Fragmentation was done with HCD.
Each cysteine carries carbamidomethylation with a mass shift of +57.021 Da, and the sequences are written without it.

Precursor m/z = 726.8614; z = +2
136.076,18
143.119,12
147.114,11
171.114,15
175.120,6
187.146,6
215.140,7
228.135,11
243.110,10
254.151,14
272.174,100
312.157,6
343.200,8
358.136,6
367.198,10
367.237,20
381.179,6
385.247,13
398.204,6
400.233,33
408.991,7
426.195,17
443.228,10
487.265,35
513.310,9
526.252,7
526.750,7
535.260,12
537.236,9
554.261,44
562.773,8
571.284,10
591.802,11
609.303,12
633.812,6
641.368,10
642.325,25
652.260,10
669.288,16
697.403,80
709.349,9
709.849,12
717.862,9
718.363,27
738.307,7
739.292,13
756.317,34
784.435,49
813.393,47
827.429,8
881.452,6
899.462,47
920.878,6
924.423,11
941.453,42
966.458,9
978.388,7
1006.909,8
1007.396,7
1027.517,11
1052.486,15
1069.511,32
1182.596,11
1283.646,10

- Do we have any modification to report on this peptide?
  Yes, cyclisation to pyroglutamate on the N-terminus.

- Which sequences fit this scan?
  1. [Gln->pyro-Glu]-QSLNQDSPLSQPR: near certain, 99%

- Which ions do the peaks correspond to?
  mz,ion
175.12,y1
272.17,y2
400.23,y3
487.27,y4
697.40,y6
784.44,y7
899.46,y8
1027.52,y9
571.28,y10^2
312.16,b3
554.26,b5
669.29,b6
756.32,b7
966.46,b9
881.45,y8-H2O
562.77,y10-NH3^2
537.24,b5-NH3
652.26,b6-NH3
738.31,b7-H2O
739.29,b7-NH3
717.86,p-H2O^2
228.14,internal LN
243.11,internal NQ
358.14,internal NQD
443.23,internal SLNQ

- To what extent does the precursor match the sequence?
  By calculation the m/z is 726.8575, which means an error of +5.3 ppm.

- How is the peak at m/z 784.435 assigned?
  Peak at m/z 784.435, assigned y7: the last 7 residues (SPLSQPR), charge 1+.